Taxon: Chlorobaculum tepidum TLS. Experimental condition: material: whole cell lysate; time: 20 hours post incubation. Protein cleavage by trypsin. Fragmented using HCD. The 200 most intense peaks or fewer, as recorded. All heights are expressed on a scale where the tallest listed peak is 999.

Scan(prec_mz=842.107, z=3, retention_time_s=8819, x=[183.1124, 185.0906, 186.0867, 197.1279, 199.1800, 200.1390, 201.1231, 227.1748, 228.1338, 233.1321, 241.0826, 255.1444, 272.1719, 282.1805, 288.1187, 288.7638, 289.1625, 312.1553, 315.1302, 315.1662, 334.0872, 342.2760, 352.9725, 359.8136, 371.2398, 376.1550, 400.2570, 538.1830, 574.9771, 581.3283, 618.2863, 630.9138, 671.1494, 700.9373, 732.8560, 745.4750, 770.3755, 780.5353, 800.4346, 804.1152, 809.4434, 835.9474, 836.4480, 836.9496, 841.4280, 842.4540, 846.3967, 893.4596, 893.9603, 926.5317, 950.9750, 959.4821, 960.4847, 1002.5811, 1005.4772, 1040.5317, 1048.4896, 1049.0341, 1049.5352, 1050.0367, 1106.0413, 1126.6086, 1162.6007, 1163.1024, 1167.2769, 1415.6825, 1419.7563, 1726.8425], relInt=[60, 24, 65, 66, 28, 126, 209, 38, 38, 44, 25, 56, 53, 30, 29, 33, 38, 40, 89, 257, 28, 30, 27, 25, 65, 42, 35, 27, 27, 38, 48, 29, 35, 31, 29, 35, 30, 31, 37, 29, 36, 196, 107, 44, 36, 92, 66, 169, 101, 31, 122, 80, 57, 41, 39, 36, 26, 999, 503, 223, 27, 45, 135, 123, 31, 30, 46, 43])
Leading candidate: TVNIPVDDAYGPRAEELIAEVPR, probability 99%
Modifications: none
Explained intensity: 71%
Bonds covered: 11 of 22
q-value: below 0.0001
Source protein: Peptidyl-prolyl cis-trans isomerase (CT1896, Q8KB93)
Position in protein: 60-82
Organism: Chlorobaculum tepidum
Precursor neutral mass: 2523.299 Da
Interpreted peaks: [(183.1124, "b2-H2O"), (197.1279, "int. PV"), (199.1800, "int. LI-CO"), (200.1390, "int. NI-CO"), (201.1231, "b2"), (227.1748, "int. LI"), (228.1338, "int. NI"), (255.1444, "y2-NH3"), (272.1719, "y2"), (312.1553, "int. PVD"), (315.1662, "b3"), (371.2398, "y3"), (800.4346, "y14^2"), (835.9474, "y15^2"), (836.4480, "y15^2+i"), (836.9496, "y15^2+2i"), (893.4596, "y16^2"), (893.9603, "y16^2+i"), (926.5317, "y8"), (950.9750, "y17^2"), (1049.0341, "y19^2"), (1049.5352, "y19^2+i"), (1050.0367, "y19^2+2i"), (1126.6086, "y10"), (1162.6007, "y21^2"), (1163.1024, "y21^2+i"), (1419.7563, "y13-NH3")]